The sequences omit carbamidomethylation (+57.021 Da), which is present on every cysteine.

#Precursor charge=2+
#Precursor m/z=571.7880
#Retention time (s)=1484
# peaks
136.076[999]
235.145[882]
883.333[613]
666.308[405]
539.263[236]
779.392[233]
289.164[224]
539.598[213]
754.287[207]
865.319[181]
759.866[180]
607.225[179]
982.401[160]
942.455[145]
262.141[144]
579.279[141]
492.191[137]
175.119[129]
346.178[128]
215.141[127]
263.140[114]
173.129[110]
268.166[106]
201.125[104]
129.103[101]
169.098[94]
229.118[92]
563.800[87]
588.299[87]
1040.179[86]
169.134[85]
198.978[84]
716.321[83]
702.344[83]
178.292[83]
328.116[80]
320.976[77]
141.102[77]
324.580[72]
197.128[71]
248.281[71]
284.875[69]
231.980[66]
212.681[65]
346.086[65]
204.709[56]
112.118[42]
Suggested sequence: LSYLSSSETR [firm]
Modifications: none
Chemical formula: C48H79N13O19
Calculated mass: 1141.5615 Da
Precursor error: -0.1 ppm
Share of listed intensity explained: 30%
Bond coverage: 5 of 9
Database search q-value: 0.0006
Protein: Kinesin-like protein KIF7 (KIF7, Q2M1P5)
Residues: 1088-1097
Neutral mass: 1141.561 Da
Matched peaks:
136.076,immonium Y
173.129,a2
175.119,y1
201.125,b2
346.178,b3-H2O
579.279,y5
666.308,y6
779.392,y7
942.455,y8

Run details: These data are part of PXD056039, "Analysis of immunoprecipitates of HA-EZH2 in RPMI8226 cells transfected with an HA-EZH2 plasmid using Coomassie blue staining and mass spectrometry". The specimen is from Homo sapiens. Conditions of this sample: strain: RPMI8226; material: myeloma cell line immunoprecipitate; genotype: transfected with HA-EZH2 plasmid; treatment: anti-HA immunoprecipitation (bait HA-EZH2); extract: anti-HA immunoprecipitate, SDS-PAGE gel band, trypsin digest. Proteins were subjected to digestion with trypsin. For these measurements the instrument was LTQ Orbitrap and fragmentation was done by HCD.